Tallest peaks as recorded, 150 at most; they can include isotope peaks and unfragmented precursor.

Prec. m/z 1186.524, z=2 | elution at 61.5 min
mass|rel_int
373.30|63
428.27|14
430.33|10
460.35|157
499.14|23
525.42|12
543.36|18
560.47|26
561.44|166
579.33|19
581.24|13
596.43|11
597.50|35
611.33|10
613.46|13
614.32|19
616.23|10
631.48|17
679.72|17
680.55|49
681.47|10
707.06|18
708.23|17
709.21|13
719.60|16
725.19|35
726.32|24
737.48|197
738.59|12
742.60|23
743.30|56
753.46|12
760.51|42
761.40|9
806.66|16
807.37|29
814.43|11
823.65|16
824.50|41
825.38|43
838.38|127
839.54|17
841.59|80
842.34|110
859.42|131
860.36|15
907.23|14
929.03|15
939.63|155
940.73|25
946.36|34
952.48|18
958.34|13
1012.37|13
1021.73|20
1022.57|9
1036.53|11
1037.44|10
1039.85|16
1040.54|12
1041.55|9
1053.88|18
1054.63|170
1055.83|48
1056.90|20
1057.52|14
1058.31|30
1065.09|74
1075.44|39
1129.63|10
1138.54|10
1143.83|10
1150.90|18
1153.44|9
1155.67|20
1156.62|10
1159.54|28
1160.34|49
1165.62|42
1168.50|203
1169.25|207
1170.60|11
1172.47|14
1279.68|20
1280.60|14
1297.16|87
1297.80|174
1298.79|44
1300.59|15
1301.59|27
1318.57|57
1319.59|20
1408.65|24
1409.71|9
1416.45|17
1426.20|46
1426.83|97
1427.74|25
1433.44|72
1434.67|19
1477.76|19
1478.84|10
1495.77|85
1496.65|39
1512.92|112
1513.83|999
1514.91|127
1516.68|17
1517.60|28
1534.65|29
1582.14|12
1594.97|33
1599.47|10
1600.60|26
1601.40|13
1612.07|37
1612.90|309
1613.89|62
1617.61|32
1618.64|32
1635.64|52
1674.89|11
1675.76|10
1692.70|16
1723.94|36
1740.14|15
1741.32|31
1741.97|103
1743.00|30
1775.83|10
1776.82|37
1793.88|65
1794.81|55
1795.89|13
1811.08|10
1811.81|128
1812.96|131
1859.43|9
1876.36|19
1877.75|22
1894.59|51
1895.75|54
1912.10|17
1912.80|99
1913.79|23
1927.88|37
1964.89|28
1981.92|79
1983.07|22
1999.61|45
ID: NESNDAEVSENEDTTGLTSPTR(+6.02)
Est. probability: 0.98
Modified residues: a heavy SILAC label on R22 | Molecular formula: C86[13C]6H148N28O45 | Explained intensity: 53% | Cleavages seen: 13 of 21 | Protein's organism: Saccharomyces cerevisiae | Stretches of unproven order: N1-E2, S3-N4, N11-E12, L17-R22
Ion assignments:
| m/z | ion |
|---|---|
| 680.55 | y6+ |
| 681.47 | y6+ iso1 |
| 737.48 | y7+ |
| 738.59 | y7+ iso1 |
| 743.30 | b7-NH3+ |
| 760.51 | b7+ |
| 761.40 | b7+ iso1 |
| 838.38 | y8+ |
| 839.54 | y8+ iso1 |
| 842.34 | b8-NH3+ |
| 859.42 | b8+ |
| 860.36 | b8+ iso1 |
| 939.63 | y9+ |
| 940.73 | y9+ iso1 |
| 946.36 | b9+ |
| 1054.63 | y10+ |
| 1065.09 | y20++ |
| 1075.44 | b10+ |
| 1165.62 | y11-H2O+ |
| 1297.80 | y12+ |
| 1298.79 | y12+ iso1 |
| 1301.59 | b12-NH3+ |
| 1318.57 | b12+ |
| 1319.59 | b12+ iso1 |
| 1426.83 | y13+ |
| 1427.74 | y13+ iso1 |
| 1495.77 | y14-H2O+ |
| 1496.65 | y14-H2O+ iso1 |
| 1513.83 | y14+ |
| 1514.91 | y14+ iso1 |
| 1517.60 | b14-NH3+ |
| 1534.65 | b14+ |
| 1594.97 | y15-H2O+ |
| 1612.90 | y15+ |
| 1613.89 | y15+ iso1 |
| 1635.64 | b15+ |
| 1723.94 | y16-H2O+ |
| 1741.97 | y16+ |
| 1743.00 | y16+ iso1 |
| 1812.96 | y17+ |
| 1927.88 | y18+ |

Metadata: The biological source of the sample is Saccharomyces cerevisiae. Sample conditions: run type: fraction series; material: mother cells; time: one synchronized cell cycle from virgin G1 cells; fraction: 1. The digesting enzyme was trypsin. Spectra from LTQ Orbitrap. Fragment m/z values are accurate only to about 0.5.